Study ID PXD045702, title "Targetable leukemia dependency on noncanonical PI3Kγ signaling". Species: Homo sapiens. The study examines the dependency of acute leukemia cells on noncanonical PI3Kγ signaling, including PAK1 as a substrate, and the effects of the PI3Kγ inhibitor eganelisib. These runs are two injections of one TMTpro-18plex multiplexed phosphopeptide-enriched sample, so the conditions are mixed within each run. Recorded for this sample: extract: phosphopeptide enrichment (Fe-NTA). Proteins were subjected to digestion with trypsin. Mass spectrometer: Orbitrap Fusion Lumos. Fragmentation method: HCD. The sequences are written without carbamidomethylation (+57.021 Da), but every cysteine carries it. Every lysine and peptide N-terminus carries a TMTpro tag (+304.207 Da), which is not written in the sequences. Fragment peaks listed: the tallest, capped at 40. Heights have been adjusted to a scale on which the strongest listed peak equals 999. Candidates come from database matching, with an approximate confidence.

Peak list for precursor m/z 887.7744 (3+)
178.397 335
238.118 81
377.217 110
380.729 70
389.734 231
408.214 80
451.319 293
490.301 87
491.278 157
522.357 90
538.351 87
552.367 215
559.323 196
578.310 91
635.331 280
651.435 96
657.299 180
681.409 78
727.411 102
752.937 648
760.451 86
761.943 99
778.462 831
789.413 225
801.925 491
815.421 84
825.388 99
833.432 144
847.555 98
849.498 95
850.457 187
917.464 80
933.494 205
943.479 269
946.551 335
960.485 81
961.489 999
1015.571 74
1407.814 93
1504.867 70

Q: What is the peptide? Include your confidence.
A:
  ADSGPTQPPLS[Phospho]LS[Phospho]PAPETK, probability 99%

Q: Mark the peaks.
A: 451.32 = y1; 552.37 = y2; 681.41 = y3; 778.46 = y4; 389.73 = y4++; 849.50 = y5; 946.55 = y6; 491.28 = b2; 578.31 = b3; 635.33 = b4; 833.43 = b6; 961.49 = b7; 760.45 = y4-H2O; 380.73 = y4-H2O++; 1015.57 = y7-H3PO4; 801.93 = y12-H3PO4++; 815.42 = b6-H2O; 943.48 = b7-H2O; 933.49 = a7

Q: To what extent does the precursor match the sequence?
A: Taking 887.7738 as the calculated m/z, the error equals +0.6 ppm.

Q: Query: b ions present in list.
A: b2, b3, b4, b6 and b7.

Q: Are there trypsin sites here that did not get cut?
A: The peptide contains none.